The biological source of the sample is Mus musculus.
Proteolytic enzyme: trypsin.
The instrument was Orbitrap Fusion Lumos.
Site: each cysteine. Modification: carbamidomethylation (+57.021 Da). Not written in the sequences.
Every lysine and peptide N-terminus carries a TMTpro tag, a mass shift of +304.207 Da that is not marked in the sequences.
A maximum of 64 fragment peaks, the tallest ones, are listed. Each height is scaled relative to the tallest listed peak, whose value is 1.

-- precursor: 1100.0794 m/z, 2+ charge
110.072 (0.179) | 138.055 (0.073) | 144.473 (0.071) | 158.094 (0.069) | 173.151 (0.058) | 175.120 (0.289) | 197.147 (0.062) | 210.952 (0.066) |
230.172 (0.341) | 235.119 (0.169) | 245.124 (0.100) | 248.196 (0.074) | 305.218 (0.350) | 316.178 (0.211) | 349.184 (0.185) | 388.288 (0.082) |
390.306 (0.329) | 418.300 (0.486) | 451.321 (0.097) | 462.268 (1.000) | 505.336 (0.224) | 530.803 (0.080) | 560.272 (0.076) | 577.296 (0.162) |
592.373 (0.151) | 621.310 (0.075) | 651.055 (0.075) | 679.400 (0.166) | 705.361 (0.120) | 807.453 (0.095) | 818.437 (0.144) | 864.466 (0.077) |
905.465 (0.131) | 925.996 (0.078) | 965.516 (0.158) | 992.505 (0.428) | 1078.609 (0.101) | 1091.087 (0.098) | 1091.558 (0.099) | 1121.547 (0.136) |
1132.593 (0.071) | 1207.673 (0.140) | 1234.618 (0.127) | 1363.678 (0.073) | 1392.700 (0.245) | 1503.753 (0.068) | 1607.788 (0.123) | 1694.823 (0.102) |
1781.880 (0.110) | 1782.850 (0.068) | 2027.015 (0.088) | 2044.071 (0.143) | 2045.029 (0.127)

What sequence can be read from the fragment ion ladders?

The precursor is at m/z 1100.0794, its charge is 2+, and its neutral mass is 2198.144 Da.

y ladder, starting at 19.018 for water plus a proton, read from the C-terminus:
y1 175.120: +156.102 = R
y3 349.184: +174.064 = maybe S + S
y4 462.268: +113.084 = L/I
y5 577.296: +115.028 = D
y6 705.361: +128.065 = Q
y7 818.437: +113.076 = L/I
y8 905.465: +87.028 = S
y9 992.505: +87.040 = S
y10 1121.547: +129.042 = E
y11 1234.618: +113.071 = L/I
y13 1392.700: +158.082 = a gap that could be A + S, or G + T
y15 1607.788: +215.088 = a gap that could be N + T, or Q + S
y16 1694.823: +87.035 = S
Last y -> MH+ (whole peptide): 504.33 = a gap that could be L/I + S, or T + V, after taking off the terminal +304.21

With a proton (1.007) as the starting point, the b ladder from the N-terminus reads:
b1 418.300: +417.293 = L/I with the terminal +304.21
b2 505.336: +87.036 = S
b3 592.373: +87.037 = S
b4 679.400: +87.027 = S
b5 807.453: +128.053 = Q
b6 864.466: +57.013 = G
b7 965.516: +101.050 = T
b8 1078.609: +113.093 = L/I

These singly charged ions give only part of the sequence: LSSSQGTLESSLQDL<174.064>R. Each L may be isoleucine.

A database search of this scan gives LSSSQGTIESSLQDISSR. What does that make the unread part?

The gap of 174.064 is SS, calculated 174.064.
Calculated mass 2198.135 Da; observed 2198.144 Da.

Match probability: 99%
Peak labels: 158.094 is y1-NH3; 175.120 is y1; 245.124 is y2-NH3; 349.184 is y3; 390.306 is a1; 418.300 is b1; 462.268 is y4; 505.336 is b2; 560.272 is y5-NH3; 577.296 is y5; 592.373 is b3; 679.400 is b4; 705.361 is y6; 807.453 is b5; 818.437 is y7; 864.466 is b6; 905.465 is y8; 965.516 is b7; 992.505 is y9; 1078.609 is b8; 1091.087 is precursor-H2O²⁺; 1091.558 is precursor-NH3²⁺; 1121.547 is y10; 1207.673 is b9; 1234.618 is y11; 1392.700 is y13; 1503.753 is y14-NH3; 1607.788 is y15; 1694.823 is y16; 1781.880 is y17